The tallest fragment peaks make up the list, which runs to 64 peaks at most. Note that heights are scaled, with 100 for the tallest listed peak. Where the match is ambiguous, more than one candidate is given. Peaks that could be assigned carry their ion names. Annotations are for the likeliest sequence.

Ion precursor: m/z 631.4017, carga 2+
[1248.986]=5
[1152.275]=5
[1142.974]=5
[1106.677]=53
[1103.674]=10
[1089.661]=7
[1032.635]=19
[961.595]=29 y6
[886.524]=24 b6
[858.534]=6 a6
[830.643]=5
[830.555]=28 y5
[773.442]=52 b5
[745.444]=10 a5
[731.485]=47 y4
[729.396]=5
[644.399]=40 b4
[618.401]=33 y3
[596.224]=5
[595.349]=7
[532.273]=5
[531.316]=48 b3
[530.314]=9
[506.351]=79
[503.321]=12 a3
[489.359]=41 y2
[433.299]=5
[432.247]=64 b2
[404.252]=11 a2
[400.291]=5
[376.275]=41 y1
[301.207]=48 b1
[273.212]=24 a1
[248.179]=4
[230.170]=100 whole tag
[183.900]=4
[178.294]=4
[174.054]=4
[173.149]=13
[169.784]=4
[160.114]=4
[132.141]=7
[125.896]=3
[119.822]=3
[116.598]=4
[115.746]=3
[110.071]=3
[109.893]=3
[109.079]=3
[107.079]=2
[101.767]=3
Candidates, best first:
1. [+229.1629]-AMVLELK[+229.1629] (confidence 99%)
PTMs: a TMT 6/10/11-plex tag on the N-terminus and a TMT 6/10/11-plex tag on K7
Precursor mass error: +0.6 ppm
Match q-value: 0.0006
Species: Canis lupus
Precursor neutral mass: 1260.789 Da
Order not shown by the fragments: none

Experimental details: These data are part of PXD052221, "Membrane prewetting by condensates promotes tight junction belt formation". The sample originates from Canis lupus familiaris. The sample: strain: MDCK-II. Digestion enzyme: trypsin. Note that the instrument was Orbitrap Fusion Lumos.